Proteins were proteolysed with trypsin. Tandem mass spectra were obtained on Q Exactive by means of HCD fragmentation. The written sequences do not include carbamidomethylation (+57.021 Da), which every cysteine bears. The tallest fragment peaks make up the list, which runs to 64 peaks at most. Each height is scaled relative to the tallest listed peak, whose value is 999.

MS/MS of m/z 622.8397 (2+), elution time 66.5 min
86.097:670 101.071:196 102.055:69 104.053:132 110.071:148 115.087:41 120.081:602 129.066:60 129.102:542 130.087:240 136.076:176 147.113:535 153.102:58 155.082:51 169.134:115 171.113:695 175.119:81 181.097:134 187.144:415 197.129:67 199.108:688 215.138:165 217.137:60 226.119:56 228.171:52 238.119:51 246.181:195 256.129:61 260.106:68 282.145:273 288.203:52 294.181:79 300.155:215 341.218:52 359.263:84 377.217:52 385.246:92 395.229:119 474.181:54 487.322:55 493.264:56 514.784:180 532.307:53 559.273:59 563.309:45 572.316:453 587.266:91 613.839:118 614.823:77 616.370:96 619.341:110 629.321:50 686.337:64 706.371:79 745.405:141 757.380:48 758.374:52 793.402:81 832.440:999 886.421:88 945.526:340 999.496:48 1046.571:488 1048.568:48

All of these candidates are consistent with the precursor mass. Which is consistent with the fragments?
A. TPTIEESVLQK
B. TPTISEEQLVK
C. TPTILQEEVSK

Answer: B (TPTISEEQLVK). Matching b and y ions: 8 for A, 15 for B and 7 for C.

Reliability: 99%
Ions assigned: 86.097 imm L/I; 101.071 imm Q; 102.055 imm E; 129.102 y1-H2O; 130.087 y1-NH3; 147.113 y1; 171.113 a2; 181.097 b2-H2O; 187.144 internal-TI-CO; 197.129 internal-TI-H2O; 199.108 b2; 215.138 internal-TI; 228.171 y2-H2O; 246.181 y2; 282.145 b3-H2O; 300.155 b3; 341.218 internal-QLV; 359.263 y3; 395.229 b4-H2O; 474.181 internal-SEEQ; 487.322 y4; 514.784 y9-H2O 2+; 563.309 y10-H2O 2+; 572.316 y10 2+; 613.839 precursor-H2O 2+; 616.370 y5; 629.321 b6; 745.405 y6; 832.440 y7; 886.421 b8; 945.526 y8; 999.496 b9; 1046.571 y9